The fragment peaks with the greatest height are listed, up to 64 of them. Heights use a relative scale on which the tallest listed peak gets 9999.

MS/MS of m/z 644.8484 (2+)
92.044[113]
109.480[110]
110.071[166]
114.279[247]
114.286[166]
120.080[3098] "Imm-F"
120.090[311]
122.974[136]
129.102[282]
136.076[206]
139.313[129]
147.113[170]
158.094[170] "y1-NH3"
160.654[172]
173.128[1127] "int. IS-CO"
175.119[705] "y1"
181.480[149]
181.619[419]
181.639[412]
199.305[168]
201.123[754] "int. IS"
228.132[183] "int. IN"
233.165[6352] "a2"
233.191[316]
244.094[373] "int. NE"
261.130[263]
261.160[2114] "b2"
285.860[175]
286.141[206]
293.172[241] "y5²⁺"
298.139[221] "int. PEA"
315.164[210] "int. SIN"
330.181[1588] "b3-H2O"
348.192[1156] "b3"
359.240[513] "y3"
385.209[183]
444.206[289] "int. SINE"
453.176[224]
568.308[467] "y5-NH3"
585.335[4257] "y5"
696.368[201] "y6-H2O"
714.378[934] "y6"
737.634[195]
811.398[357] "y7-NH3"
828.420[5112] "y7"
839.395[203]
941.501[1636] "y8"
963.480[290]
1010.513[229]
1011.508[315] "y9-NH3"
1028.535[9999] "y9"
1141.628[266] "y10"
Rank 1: FISINEPEALR - firm
Modifications: none
Chemical formula: C58H93N15O18
Error: -0.0 ppm
Intensity explained: 88%
Backbone bonds with an ion: 8 of 10
Measured neutral mass: 1287.682 Da

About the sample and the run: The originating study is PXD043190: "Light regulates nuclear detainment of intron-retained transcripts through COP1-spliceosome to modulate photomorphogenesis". The sample under study is from Arabidopsis thaliana. The sample: genotype: DCS3 overexpression (HA tag); treatment: immunoprecipitation bait DCS3 (HA tag). Cleaved with trypsin. Peptides were fragmented with HCD and the spectra were recorded on Orbitrap Fusion.